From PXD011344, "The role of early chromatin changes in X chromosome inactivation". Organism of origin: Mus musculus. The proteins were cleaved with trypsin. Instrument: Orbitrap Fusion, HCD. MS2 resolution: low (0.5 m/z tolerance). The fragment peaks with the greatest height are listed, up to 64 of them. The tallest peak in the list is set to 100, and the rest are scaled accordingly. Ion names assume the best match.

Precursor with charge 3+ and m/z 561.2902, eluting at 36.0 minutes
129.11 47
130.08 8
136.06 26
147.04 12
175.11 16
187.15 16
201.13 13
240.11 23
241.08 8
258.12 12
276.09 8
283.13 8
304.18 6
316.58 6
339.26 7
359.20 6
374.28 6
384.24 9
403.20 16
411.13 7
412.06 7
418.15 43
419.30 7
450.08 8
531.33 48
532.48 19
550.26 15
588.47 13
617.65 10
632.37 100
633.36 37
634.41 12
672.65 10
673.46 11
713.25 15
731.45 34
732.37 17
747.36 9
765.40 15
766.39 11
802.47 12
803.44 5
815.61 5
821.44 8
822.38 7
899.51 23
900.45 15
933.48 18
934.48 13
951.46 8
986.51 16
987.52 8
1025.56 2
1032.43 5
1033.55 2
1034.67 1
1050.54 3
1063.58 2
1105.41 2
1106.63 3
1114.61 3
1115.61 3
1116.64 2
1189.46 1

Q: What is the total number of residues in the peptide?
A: Its length is 14 residues.

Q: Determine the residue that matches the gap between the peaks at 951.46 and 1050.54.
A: Peak-to-peak difference 99.08; matches valine (V), residue mass 99.07.

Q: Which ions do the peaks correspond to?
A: 136.06 imm. Y | 175.11 y1 | 240.11 b2-H2O | 258.12 b2 | 304.18 y2 | 403.20 b3-H2O | 418.15 y3 | 419.30 y3 13C | 450.08 y8(2+) | 531.33 y4 | 532.48 y4 13C | 550.26 b4-H2O | 632.37 y5 | 633.36 y5 13C | 713.25 y12(2+) | 731.45 y6 | 732.37 y6 13C | 765.40 b6-H2O | 802.47 y7 | 803.44 y7 13C | 899.51 y8 | 900.45 y8 13C | 933.48 b8-H2O | 934.48 b8-H2O 13C | 951.46 b8 | 986.51 y9 | 987.52 y9 13C | 1032.43 b9-H2O | 1050.54 b9 | 1114.61 y10

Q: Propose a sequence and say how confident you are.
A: EQYFKSPAVTLNER
Match probability: 99%